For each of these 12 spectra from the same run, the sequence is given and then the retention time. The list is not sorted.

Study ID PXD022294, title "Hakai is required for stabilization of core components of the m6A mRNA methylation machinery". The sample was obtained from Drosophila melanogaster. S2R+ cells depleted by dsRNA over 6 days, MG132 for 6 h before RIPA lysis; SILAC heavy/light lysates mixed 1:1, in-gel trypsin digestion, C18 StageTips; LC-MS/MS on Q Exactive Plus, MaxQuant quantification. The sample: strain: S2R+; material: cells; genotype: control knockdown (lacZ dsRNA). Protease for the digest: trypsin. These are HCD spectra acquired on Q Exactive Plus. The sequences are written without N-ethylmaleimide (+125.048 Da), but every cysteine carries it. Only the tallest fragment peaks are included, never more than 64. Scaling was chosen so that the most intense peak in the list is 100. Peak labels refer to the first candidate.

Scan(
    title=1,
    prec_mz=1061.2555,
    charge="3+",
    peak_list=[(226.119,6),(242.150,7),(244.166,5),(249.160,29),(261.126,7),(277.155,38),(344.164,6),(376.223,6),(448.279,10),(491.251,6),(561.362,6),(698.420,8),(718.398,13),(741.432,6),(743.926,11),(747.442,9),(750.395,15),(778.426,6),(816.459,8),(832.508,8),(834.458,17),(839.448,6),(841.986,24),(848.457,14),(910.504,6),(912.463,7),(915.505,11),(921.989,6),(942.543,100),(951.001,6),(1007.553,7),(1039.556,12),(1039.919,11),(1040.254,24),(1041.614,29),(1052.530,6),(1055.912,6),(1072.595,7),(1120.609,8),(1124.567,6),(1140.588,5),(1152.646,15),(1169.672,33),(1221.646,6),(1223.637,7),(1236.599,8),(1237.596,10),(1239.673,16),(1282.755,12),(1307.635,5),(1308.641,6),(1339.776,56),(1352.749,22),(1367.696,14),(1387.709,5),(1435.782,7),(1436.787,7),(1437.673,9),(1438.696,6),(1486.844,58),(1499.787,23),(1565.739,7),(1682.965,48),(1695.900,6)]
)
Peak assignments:
| m/z | ion |
|---|---|
| 242.150 | internal IQ |
| 249.160 | a2 |
| 261.126 | internal IM(+15.99) |
| 277.155 | b2 |
| 344.164 | internal M(+15.99)PV |
| 376.223 | b3 |
| 448.279 | y4 |
| 491.251 | b4 |
| 561.362 | y5 |
| 698.420 | y6 |
| 743.926 | y13++ |
| 747.442 | b6 |
| 750.395 | b12++ |
| 839.448 | b14-H2O++ |
| 841.986 | y15++ |
| 848.457 | b14++ |
| 910.504 | b7 |
| 915.505 | y16++ |
| 921.989 | b15++ |
| 942.543 | y8 |
| 1039.556 | b8 |
| 1039.919 | precursor-CH4SO+++ |
| 1040.254 | precursor-CH4SO+++ isotope |
| 1041.614 | y9 |
| 1120.609 | b19++ |
| 1140.588 | b9 |
| 1152.646 | y10-NH3 |
| 1169.672 | y10 |
| 1221.646 | b10-H2O |
| 1239.673 | b10 |
| 1282.755 | y11 |
| 1339.776 | y12 |
| 1352.749 | b11 |
| 1435.782 | b12-CH4SO |
| 1436.787 | b12-CH4SO isotope |
| 1486.844 | y13 |
| 1499.787 | b12 |
| 1682.965 | y15 |
| 1695.900 | b14 |
Candidate: LYVDKKYETVIM(+15.99)PVFGIQVPFHISTIK (99%)
Eluted at 210.0 min

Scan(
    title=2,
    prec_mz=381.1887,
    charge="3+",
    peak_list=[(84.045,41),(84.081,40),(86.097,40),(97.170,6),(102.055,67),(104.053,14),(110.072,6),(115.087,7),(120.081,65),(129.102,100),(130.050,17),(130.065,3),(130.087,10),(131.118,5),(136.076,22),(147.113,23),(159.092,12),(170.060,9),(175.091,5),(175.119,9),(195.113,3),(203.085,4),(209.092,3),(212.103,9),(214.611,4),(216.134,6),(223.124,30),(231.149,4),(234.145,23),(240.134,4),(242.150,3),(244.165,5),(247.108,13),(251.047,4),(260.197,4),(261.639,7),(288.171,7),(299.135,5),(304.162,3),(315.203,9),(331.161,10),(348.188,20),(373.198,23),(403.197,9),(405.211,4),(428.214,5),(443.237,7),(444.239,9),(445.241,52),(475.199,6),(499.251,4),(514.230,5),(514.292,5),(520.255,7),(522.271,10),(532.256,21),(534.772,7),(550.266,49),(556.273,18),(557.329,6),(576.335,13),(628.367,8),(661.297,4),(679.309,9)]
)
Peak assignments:
| m/z | ion |
|---|---|
| 84.045 | imm. E-H2O |
| 84.081 | imm. K-NH3 |
| 102.055 | a1 |
| 120.081 | imm. F |
| 129.102 | y1-H2O |
| 130.087 | y1-NH3 |
| 136.076 | imm. Y |
| 147.113 | y1 |
| 212.103 | internal PN |
| 214.611 | y4-NH3++ |
| 216.134 | y2-H2O |
| 223.124 | y4++ |
| 234.145 | y2 |
| 299.135 | internal PNS |
| 331.161 | y3-NH3 |
| 348.188 | y3 |
| 403.197 | b3-H2O |
| 405.211 | internal KFE |
| 428.214 | y4-NH3 |
| 445.241 | y4 |
| 550.266 | b4-H2O |
| 556.273 | y5-H2O |
| 679.309 | b5-H2O |
Candidate: EYKFEPNSK (99%)
Eluted at 50.2 min

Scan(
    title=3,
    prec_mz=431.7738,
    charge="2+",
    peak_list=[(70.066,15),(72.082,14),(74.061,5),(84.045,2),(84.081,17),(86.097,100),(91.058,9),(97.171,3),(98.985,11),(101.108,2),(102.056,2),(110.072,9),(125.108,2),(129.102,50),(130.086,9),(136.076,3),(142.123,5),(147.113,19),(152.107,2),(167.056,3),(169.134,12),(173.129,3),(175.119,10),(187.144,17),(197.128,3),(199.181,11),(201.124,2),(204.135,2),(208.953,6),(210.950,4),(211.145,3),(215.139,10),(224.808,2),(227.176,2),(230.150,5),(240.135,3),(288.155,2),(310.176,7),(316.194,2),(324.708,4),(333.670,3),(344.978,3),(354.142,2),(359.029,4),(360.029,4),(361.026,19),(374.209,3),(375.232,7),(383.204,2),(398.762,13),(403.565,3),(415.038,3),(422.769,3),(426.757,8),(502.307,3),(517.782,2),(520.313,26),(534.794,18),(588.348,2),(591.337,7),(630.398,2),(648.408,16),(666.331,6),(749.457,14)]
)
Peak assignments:
| m/z | ion |
|---|---|
| 70.066 | imm. P |
| 74.061 | imm. T |
| 84.081 | imm. K-NH3 |
| 86.097 | imm. L/I |
| 101.108 | imm. K |
| 129.102 | y1-H2O |
| 130.086 | y1-NH3 |
| 136.076 | imm. Y |
| 147.113 | y1 |
| 187.144 | a2 |
| 197.128 | b2-H2O |
| 211.145 | internal PL |
| 215.139 | b2 |
| 230.150 | internal TK |
| 310.176 | y2 |
| 316.194 | y5-NH3++ |
| 324.708 | y5++ |
| 374.209 | internal PLY |
| 375.232 | y6++ |
| 422.769 | precursor-H2O++ |
| 520.313 | y4 |
| 648.408 | y5 |
| 749.457 | y6 |
Candidate: LTKPLYK (98%)
Eluted at 37.0 min

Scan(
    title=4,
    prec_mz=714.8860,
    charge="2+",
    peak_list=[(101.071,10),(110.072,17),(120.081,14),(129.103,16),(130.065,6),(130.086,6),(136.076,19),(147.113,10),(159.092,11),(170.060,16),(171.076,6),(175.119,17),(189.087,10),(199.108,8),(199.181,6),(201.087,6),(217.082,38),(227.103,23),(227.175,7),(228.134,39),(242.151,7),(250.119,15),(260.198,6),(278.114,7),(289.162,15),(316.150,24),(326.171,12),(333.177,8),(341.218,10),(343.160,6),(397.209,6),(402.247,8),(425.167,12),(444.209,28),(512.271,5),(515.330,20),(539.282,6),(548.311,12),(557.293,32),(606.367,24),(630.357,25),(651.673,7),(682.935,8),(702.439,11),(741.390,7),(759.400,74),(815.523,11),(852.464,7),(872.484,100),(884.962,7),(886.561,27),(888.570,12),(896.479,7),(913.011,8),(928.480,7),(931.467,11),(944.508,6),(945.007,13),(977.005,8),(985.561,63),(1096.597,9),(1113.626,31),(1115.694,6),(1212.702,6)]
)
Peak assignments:
| m/z | ion |
|---|---|
| 101.071 | imm. Q |
| 175.119 | y1 |
| 189.087 | a2 |
| 199.181 | internal LI-CO |
| 217.082 | b2 |
| 227.175 | internal LI |
| 228.134 | internal VQ |
| 242.151 | internal QL |
| 289.162 | y2 |
| 316.150 | b3 |
| 341.218 | internal VQL |
| 343.160 | internal DVQ |
| 402.247 | y3 |
| 444.209 | b4 |
| 515.330 | y4 |
| 539.282 | b5-H2O |
| 548.311 | y9-H2O++ |
| 557.293 | b5 |
| 630.357 | y5 |
| 741.390 | y6-H2O |
| 759.400 | y6 |
| 872.484 | y7 |
| 985.561 | y8 |
| 1096.597 | y9-NH3 |
| 1113.626 | y9 |
| 1212.702 | y10 |
Candidate: TDVQLIEDLINR (99%)
Eluted at 203.6 min

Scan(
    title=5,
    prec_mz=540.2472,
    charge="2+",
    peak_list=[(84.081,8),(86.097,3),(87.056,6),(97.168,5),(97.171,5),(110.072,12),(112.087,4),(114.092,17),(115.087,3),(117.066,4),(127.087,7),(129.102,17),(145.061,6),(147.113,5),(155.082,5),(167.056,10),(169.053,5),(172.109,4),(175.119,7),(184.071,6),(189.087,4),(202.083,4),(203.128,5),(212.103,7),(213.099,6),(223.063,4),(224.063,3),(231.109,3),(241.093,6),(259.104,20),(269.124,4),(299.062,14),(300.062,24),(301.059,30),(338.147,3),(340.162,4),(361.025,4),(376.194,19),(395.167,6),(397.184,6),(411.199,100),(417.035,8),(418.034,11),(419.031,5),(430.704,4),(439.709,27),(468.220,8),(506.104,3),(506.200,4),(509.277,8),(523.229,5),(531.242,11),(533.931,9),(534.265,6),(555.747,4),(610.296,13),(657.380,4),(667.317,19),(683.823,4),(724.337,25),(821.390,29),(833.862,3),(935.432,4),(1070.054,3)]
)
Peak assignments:
| m/z | ion |
|---|---|
| 112.087 | imm. R-NH3 |
| 117.066 | a2 |
| 127.087 | internal GP-CO |
| 145.061 | b2 |
| 155.082 | internal GP |
| 175.119 | y1 |
| 184.071 | b3-H2O |
| 202.083 | b3 |
| 212.103 | internal GGP |
| 231.109 | a4 |
| 241.093 | b4-H2O |
| 259.104 | b4 |
| 269.124 | internal GGPG |
| 338.147 | b5-H2O |
| 376.194 | y4 |
| 395.167 | b6-H2O |
| 411.199 | y9++ |
| 430.704 | y10-H2O++ |
| 439.709 | y10++ |
| 468.220 | y11++ |
| 523.229 | b8-H2O |
| 531.242 | precursor-H2O++ |
| 610.296 | y6 |
| 667.317 | y7 |
| 724.337 | y8 |
| 821.390 | y9 |
| 935.432 | y11 |
Candidate: GSGGPGGAYGSGR (99%)
Eluted at 24.5 min

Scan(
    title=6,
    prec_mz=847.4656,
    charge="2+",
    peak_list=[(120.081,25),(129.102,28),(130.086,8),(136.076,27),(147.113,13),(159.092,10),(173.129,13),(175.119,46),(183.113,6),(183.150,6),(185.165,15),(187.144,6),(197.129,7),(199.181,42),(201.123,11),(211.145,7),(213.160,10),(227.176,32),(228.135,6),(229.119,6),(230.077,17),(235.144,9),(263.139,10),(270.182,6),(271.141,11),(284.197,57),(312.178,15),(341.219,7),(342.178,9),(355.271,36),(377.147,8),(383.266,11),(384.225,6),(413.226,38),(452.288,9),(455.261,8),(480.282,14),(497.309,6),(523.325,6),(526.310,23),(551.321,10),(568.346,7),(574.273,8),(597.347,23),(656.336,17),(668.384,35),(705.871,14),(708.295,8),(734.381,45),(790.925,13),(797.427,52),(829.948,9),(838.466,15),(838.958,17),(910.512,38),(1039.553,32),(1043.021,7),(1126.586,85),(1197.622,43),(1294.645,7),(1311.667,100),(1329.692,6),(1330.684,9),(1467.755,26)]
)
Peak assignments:
| m/z | ion |
|---|---|
| 175.119 | y1 |
| 199.181 | a2 |
| 227.176 | b2 |
| 270.182 | internal LGV |
| 271.141 | internal GVN |
| 284.197 | b3 |
| 312.178 | y2 |
| 342.178 | internal GVNA |
| 355.271 | a4 |
| 383.266 | b4 |
| 384.225 | internal LGVN |
| 413.226 | y3 |
| 480.282 | b5-NH3 |
| 497.309 | b5 |
| 526.310 | y4 |
| 551.321 | b6-NH3 |
| 568.346 | b6 |
| 597.347 | y5 |
| 656.336 | y12++ |
| 668.384 | y6 |
| 705.871 | y13++ |
| 734.381 | y14++ |
| 790.925 | y15++ |
| 797.427 | y7 |
| 838.466 | precursor-H2O++ |
| 838.958 | precursor-NH3++ |
| 910.512 | y8 |
| 1039.553 | y9 |
| 1126.586 | y10 |
| 1197.622 | y11 |
| 1294.645 | y12-NH3 |
| 1311.667 | y12 |
| 1467.755 | y14 |
Candidate: LLGVNASELEAALTHR (99%)
Eluted at 188.7 min

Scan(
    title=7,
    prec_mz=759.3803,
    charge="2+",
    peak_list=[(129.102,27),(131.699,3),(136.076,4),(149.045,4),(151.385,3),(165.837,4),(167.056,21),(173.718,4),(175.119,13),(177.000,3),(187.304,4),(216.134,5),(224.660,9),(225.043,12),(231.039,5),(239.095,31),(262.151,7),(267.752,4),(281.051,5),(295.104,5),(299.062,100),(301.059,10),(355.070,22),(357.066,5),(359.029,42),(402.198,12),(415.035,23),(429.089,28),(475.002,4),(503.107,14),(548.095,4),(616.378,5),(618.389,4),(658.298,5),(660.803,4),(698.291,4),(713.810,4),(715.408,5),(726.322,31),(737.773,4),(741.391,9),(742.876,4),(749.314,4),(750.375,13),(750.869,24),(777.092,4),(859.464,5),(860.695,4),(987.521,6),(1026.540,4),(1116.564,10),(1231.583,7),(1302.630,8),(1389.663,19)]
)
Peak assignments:
| m/z | ion |
|---|---|
| 175.119 | y1 |
| 216.134 | b2 |
| 262.151 | y2 |
| 402.198 | b4 |
| 616.378 | y5 |
| 750.375 | precursor-H2O++ |
| 750.869 | precursor-NH3++ |
| 859.464 | y7 |
| 987.521 | y8 |
| 1116.564 | y9 |
| 1231.583 | y10 |
| 1302.630 | y11 |
| 1389.663 | y12 |
Candidate: KSADEQNEQLLSR (99%)
Eluted at 52.1 min

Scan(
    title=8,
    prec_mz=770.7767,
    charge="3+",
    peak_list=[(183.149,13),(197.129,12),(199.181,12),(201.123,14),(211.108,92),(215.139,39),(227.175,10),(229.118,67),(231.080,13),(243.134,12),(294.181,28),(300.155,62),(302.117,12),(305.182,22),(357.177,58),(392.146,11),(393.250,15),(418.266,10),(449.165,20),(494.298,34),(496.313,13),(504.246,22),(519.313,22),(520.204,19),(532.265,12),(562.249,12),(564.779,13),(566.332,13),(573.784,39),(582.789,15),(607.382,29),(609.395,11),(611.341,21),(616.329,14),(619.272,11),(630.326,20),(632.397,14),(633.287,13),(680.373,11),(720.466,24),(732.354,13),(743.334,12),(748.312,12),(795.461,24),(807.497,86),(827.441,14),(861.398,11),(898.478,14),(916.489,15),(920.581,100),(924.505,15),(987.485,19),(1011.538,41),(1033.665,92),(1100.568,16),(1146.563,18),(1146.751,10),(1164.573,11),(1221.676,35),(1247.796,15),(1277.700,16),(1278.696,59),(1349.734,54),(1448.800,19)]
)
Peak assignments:
| m/z | ion |
|---|---|
| 197.129 | y3++ |
| 199.181 | internal LL-CO |
| 201.123 | internal LS |
| 215.139 | a2 |
| 227.175 | internal LL |
| 243.134 | b2 |
| 294.181 | y2 |
| 357.177 | b3 |
| 393.250 | y3 |
| 494.298 | y4 |
| 532.265 | b9++ |
| 566.332 | b5-H2O |
| 573.784 | b10-H2O++ |
| 582.789 | b10++ |
| 607.382 | y5 |
| 630.326 | b11-H2O++ |
| 680.373 | b6-H2O |
| 720.466 | y6 |
| 807.497 | y7 |
| 827.441 | b7-H2O |
| 898.478 | b8-H2O |
| 916.489 | b8 |
| 920.581 | y8 |
| 1033.665 | y9 |
| 1100.568 | b10-CH4SO |
| 1146.563 | b10-H2O |
| 1146.751 | y10 |
| 1164.573 | b10 |
| 1247.796 | y11 |
Candidate: EINKVNFAM(+15.99)TLLLSLITVFK (99%)
Eluted at 219.6 min

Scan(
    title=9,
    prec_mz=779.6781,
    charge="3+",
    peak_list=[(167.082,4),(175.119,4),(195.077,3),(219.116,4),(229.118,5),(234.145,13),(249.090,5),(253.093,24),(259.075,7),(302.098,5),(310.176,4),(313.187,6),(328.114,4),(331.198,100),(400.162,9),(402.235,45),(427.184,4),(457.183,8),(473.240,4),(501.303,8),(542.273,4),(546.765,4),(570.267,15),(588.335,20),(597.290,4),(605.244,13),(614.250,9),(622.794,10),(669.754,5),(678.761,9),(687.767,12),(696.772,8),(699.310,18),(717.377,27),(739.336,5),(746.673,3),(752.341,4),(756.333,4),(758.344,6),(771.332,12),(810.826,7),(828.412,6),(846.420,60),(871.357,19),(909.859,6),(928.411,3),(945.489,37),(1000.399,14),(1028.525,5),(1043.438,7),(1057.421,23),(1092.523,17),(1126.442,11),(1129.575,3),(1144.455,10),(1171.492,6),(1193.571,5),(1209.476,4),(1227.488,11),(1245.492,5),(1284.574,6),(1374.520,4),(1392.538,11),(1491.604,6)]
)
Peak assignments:
| m/z | ion |
|---|---|
| 229.118 | internal VE |
| 234.145 | y2 |
| 249.090 | internal TM(+15.99) |
| 253.093 | b2 |
| 302.098 | internal EGD |
| 313.187 | y3-H2O |
| 331.198 | y3 |
| 400.162 | b3 |
| 402.235 | y4 |
| 457.183 | b4 |
| 501.303 | y5 |
| 542.273 | a5 |
| 546.765 | y10++ |
| 570.267 | b5 |
| 588.335 | y6 |
| 597.290 | y11++ |
| 614.250 | b12-H2O++ |
| 687.767 | b13-H2O++ |
| 696.772 | b13++ |
| 699.310 | b6 |
| 717.377 | y7 |
| 756.333 | b7 |
| 758.344 | precursor-CH4SO+++ |
| 810.826 | b15++ |
| 828.412 | y8-H2O |
| 846.420 | y8 |
| 871.357 | b8 |
| 909.859 | b17-H2O++ |
| 945.489 | y9 |
| 1000.399 | b9 |
| 1028.525 | y10-CH4SO |
| 1043.438 | b20-H2O++ |
| 1057.421 | b10 |
| 1092.523 | y10 |
| 1126.442 | b11-H2O |
| 1129.575 | y11-CH4SO |
| 1144.455 | b11 |
| 1193.571 | y11 |
| 1227.488 | b12-H2O |
| 1245.492 | b12 |
| 1374.520 | b13-H2O |
| 1392.538 | b13 |
| 1491.604 | b14 |
Candidate: DHFGIEGDEGSTM(+15.99)VEESVAPSK (99%)
Probable second peptide in the scan: QM(+15.99)IQDYEYYYK/2 at m/z 780.34, with y2 310.176, y3 473.240, y6 928.411, y8 1171.492, y9 1284.574
Eluted at 111.1 min

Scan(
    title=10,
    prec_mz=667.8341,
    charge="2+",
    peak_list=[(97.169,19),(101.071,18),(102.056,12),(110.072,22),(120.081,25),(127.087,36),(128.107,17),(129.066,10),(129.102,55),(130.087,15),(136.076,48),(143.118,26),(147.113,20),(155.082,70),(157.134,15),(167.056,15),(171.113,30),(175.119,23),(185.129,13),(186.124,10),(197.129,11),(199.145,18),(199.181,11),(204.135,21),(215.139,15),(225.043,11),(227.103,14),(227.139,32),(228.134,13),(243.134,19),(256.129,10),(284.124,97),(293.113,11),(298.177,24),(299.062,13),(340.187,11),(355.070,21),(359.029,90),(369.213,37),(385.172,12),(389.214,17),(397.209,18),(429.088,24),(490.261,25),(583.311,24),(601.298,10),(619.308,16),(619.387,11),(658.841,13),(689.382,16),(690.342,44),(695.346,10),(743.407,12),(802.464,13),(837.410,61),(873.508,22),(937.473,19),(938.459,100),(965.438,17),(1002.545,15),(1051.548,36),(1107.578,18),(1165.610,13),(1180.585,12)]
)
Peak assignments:
| m/z | ion |
|---|---|
| 101.071 | imm. Q |
| 102.056 | imm. E |
| 120.081 | imm. F |
| 127.087 | a2 |
| 129.102 | y1-H2O |
| 130.087 | y1-NH3 |
| 147.113 | y1 |
| 155.082 | b2 |
| 186.124 | y2-H2O |
| 197.129 | internal LT-H2O |
| 204.135 | y2 |
| 215.139 | internal LT |
| 227.103 | internal PE |
| 243.134 | internal EL |
| 256.129 | a3 |
| 284.124 | b3 |
| 340.187 | internal PEL |
| 369.213 | a4 |
| 389.214 | y4 |
| 397.209 | b4 |
| 490.261 | y5 |
| 601.298 | y6-H2O |
| 619.308 | y6 |
| 690.342 | y7 |
| 837.410 | y8 |
| 938.459 | y9 |
| 1051.548 | y10 |
| 1180.585 | y11 |
Candidate: GPELTFAETGQGK (99%)
Eluted at 99.0 min

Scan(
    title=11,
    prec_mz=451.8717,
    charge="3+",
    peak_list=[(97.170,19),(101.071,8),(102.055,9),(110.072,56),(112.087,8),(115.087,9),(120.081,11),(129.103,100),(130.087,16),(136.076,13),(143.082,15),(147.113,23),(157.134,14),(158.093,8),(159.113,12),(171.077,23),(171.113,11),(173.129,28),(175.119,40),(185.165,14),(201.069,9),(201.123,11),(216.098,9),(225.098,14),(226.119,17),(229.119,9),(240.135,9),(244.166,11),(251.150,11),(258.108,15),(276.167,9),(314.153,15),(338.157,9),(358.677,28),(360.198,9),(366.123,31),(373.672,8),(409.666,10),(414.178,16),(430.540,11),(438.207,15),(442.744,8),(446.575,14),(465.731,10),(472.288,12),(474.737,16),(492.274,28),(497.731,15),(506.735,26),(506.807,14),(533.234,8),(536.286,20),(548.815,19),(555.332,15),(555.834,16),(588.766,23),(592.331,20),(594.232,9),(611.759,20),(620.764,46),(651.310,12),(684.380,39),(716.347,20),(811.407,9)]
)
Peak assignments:
| m/z | ion |
|---|---|
| 110.072 | imm. H |
| 112.087 | imm. R-NH3 |
| 158.093 | y1-NH3 |
| 175.119 | y1 |
| 276.167 | y2 |
| 314.153 | a2 |
| 338.157 | y8+++ |
| 409.666 | b6++ |
| 414.178 | y9+++ |
| 430.540 | precursor-CH4SO+++ |
| 438.207 | y7++ |
| 472.288 | y4-CH4SO |
| 474.737 | y8-CH4SO++ |
| 497.731 | y8-H2O++ |
| 506.735 | y8++ |
| 536.286 | y4 |
| 588.766 | y9-CH4SO++ |
| 611.759 | y9-H2O++ |
| 620.764 | y9++ |
| 651.310 | y5 |
| 811.407 | y7-CH4SO |
Candidate: ICHSHDLM(+15.99)TR (99%)
Eluted at 41.8 min

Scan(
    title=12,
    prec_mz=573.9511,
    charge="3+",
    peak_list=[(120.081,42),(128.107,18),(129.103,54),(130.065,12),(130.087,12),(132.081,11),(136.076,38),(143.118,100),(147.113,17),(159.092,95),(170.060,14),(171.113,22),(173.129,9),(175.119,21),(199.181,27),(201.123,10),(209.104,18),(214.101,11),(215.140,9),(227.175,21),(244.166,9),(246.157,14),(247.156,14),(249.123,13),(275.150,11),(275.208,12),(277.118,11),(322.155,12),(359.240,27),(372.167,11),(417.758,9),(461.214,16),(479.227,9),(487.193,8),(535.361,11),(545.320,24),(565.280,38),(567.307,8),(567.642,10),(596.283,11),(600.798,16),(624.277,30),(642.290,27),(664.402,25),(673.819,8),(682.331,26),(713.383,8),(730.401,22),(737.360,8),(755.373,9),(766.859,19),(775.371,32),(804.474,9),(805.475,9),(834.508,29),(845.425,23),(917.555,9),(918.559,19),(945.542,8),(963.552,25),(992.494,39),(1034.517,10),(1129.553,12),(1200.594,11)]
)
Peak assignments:
| m/z | ion |
|---|---|
| 120.081 | imm. F |
| 136.076 | imm. Y |
| 143.118 | a2 |
| 159.092 | imm. W |
| 171.113 | b2 |
| 175.119 | y1 |
| 209.104 | internal AH |
| 246.157 | y2 |
| 359.240 | y3 |
| 372.167 | internal YAH |
| 487.193 | internal DGQW |
| 545.320 | y4 |
| 565.280 | y9++ |
| 600.798 | y10++ |
| 673.819 | y11-NH3++ |
| 682.331 | y11++ |
| 730.401 | y6 |
| 766.859 | y12-NH3++ |
| 775.371 | y12++ |
| 845.425 | y7 |
| 992.494 | y8 |
| 1129.553 | y9 |
| 1200.594 | y10 |
Candidate: GLWYAHFDGQWIAR (99%)
Eluted at 174.7 min